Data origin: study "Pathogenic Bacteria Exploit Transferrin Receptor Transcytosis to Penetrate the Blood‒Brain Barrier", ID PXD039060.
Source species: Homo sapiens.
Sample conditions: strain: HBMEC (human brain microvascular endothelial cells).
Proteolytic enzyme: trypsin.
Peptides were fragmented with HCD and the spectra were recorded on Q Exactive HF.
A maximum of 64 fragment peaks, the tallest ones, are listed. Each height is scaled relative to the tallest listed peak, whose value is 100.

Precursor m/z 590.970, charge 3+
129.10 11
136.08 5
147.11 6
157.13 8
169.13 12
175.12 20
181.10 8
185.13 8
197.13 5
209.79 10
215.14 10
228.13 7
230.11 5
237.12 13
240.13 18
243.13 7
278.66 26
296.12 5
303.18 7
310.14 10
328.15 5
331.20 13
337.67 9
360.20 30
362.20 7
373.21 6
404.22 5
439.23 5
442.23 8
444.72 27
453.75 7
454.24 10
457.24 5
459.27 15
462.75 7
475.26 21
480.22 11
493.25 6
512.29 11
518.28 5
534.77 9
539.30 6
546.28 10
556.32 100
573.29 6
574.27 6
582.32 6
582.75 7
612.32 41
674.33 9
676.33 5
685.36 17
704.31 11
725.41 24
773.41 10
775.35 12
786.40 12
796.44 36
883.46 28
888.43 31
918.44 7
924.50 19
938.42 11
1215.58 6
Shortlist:
1. IASHHQVDPTEPVGGAR (confidence 0.99)
Monoisotopic mass: 1769.8809 Da
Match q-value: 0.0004
Order not fixed by the main ion series: I1-A2, S3-H5, G15-A16
Peak annotations: y6 556.32, b8 888.43, y4 360.20, y9 883.46, b8^2 444.72, y6^2 278.66, y1 175.12, y7 685.36, y5 459.27, y8 786.40, int. PV-CO 169.13, int. HQVD 480.22, int. PTE-H2O 310.14, b7 773.41, b5 546.28, b10-H2O^2 534.77, b6 674.33, b6^2 337.67, y9^2 442.23, a2 157.13, b2 185.13, int. QV 228.13, y3 303.18, b9^2 493.25, b11 1215.58, y6-NH3 539.30, a5 518.28, int. PV 197.13, int. PTE 328.15